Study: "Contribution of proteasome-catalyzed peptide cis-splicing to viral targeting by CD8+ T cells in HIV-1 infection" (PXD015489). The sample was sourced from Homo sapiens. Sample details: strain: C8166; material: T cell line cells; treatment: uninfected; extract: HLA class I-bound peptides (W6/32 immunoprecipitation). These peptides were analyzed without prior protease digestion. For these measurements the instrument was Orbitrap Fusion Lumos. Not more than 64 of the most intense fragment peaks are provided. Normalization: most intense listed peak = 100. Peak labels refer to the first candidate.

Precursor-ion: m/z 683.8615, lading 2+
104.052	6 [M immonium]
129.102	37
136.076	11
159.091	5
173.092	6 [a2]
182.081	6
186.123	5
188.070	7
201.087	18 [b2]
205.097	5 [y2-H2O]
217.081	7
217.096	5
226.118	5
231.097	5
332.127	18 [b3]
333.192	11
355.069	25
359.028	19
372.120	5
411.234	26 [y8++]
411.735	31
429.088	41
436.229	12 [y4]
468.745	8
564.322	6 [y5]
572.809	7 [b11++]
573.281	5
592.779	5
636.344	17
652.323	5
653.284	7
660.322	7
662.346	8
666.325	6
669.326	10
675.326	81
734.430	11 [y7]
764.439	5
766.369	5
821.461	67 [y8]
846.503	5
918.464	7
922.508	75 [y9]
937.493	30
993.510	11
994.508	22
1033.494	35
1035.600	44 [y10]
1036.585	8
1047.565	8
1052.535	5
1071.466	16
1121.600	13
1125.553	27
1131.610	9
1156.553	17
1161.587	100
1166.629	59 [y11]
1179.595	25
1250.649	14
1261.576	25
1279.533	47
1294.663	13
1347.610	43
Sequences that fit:
- AEMLTSGLKGRGF (0.99)
Modifications: none; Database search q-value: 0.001; Species: Homo sapiens